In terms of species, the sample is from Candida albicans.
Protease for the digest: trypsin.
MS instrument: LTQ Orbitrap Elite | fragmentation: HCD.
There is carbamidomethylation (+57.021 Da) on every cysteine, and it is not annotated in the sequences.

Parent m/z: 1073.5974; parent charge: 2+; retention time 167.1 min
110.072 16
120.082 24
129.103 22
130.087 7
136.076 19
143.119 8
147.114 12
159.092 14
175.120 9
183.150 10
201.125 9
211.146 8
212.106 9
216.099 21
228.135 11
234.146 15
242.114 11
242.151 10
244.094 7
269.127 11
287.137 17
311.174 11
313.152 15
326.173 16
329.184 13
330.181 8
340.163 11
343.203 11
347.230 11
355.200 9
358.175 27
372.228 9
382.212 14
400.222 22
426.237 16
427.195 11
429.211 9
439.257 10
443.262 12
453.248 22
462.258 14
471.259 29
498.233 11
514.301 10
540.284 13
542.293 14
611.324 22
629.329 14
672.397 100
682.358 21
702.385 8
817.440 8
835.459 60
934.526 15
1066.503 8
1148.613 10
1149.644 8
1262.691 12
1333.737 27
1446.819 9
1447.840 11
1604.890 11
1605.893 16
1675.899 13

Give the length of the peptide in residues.
22 residues.

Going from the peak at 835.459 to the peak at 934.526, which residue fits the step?
Difference 99.067, in line with valine (V) (residue mass 99.068).

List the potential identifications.
AASGALASAIANTLVYPLDLSK
Chance of being right: 0.99
Next best: none

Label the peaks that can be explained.
129.10: y1-H2O; 130.09: y1-NH3; 136.08: Y immonium; 147.11: y1; 183.15: internal PL-CO; 201.13: internal LS; 211.15: internal PL; 212.11: b3-H2O; 216.10: internal NT; 234.15: y2; 242.15: internal GAL; 269.13: b4-H2O; 287.14: b4; 311.17: internal NTL-H2O; 326.17: internal PLD; 329.18: internal NTL; 330.18: a5; 340.16: b5-H2O; 347.23: y3; 358.18: b5; 400.22: internal IANT; 439.26: internal PLDL; 443.26: a6; 453.25: b6-H2O; 462.26: y4; 471.26: b6; 514.30: a7; 542.29: b7; 611.32: b8-H2O; 629.33: b8; 672.40: y6; 682.36: b9-H2O; 817.44: y7-H2O; 835.46: y7; 934.53: y8; 1262.69: y11; 1333.74: y12; 1446.82: y13; 1604.89: y15; 1605.89: y15 M+1

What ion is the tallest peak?
That's y6 at m/z 672.397, in other words the last 6 residues (PLDLSK), charge 1+.

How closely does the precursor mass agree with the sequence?
Compared with the calculated m/z (1073.5913), the error amounts to +5.6 ppm.

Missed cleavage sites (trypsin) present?
There are none.